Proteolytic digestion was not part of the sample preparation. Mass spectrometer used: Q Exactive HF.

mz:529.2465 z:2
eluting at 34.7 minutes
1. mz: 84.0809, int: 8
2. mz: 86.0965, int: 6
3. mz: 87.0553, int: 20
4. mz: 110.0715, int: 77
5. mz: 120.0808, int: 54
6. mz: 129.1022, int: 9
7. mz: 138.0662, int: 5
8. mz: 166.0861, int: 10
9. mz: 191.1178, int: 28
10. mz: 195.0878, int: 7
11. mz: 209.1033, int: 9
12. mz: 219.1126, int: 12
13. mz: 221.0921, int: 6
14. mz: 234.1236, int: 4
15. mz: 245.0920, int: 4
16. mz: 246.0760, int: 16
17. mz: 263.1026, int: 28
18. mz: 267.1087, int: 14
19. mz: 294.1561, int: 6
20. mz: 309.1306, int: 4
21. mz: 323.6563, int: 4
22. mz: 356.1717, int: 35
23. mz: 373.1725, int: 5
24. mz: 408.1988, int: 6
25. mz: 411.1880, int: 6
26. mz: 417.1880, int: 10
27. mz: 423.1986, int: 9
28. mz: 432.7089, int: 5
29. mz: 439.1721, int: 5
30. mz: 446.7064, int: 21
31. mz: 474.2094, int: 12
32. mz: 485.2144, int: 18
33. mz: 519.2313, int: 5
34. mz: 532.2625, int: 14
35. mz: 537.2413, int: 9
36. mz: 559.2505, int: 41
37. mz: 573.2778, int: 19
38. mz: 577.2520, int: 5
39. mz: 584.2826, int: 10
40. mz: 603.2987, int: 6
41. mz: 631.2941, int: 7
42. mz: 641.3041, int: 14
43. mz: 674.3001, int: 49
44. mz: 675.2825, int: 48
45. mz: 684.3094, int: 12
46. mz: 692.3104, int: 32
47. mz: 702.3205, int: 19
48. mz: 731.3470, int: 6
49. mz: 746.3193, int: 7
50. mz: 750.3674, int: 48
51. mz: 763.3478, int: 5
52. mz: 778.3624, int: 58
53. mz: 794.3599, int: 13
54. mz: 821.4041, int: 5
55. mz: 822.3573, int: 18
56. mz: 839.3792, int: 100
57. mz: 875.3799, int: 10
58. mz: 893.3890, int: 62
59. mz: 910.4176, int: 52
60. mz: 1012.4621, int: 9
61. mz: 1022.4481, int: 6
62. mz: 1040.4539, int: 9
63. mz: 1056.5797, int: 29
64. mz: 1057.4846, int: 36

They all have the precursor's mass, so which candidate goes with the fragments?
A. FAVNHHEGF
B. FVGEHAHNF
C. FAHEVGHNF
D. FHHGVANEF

C. Matched b and y fragment ions: 5 for A, 6 for B, 14 for C and 3 for D.

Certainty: secure, 99%
Marked peaks:
N immonium: 87.0553
H immonium: 110.0715
F immonium: 120.0808
y(1): 166.0861
a(2): 191.1178
int(GH): 195.0878
int(AH): 209.1033
b(2): 219.1126
y(2)-NH3: 263.1026
int(HE): 267.1087
int(VGH): 294.1561
int(GHN): 309.1306
b(3): 356.1717
int(VGHN): 408.1988
y(7)-H2O^2: 411.1880
y(3): 417.1880
int(HEVG): 423.1986
b(8)^2: 446.7064
y(4): 474.2094
b(4): 485.2144
y(5): 573.2778
b(5): 584.2826
b(6): 641.3041
y(6)-H2O: 684.3094
y(6): 702.3205
a(7): 750.3674
b(7): 778.3624
y(7)-NH3: 822.3573
y(7): 839.3792
b(8)-NH3: 875.3799
y(8)-NH3: 893.3890
y(8): 910.4176
p: 1057.4846